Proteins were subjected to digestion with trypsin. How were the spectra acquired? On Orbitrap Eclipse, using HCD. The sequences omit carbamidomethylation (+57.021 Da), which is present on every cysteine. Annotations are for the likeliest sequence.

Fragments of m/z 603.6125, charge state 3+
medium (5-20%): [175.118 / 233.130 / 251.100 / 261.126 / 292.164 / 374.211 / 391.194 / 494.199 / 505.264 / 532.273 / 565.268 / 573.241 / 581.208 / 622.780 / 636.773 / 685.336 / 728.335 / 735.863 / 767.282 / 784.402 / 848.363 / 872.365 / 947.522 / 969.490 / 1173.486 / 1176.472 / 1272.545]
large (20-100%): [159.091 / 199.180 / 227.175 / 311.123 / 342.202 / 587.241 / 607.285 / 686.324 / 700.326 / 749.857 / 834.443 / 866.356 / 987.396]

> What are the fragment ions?
  311.123 y2 +YE
  848.363 y6
  1176.472 y9 +PCA
  227.175 b2 +LI
  342.202 b3 +D
  505.264 b4 +Y
  607.285 b10++
  700.326 b11++ +W
  749.857 b12++ +V
  199.180 a2
  292.164 internal-YK
  581.208 internal-PCAHD
  159.091 W immonium

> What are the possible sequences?
LIDYKPCAHDWVYE
Chance of being right: 99%
Other possibilities: none close

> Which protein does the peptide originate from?
Nucleoside diphosphate kinase (LOC100765627, G3HBD3), residues 139 to 152.

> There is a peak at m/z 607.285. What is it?
m/z 607.285, ion b10++, the first 10 residues (LIDYKPCAHD), charge 2+.

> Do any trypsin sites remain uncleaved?
No, none.

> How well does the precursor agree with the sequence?
With a calculated m/z of 603.6153, the error comes to -4.6 ppm.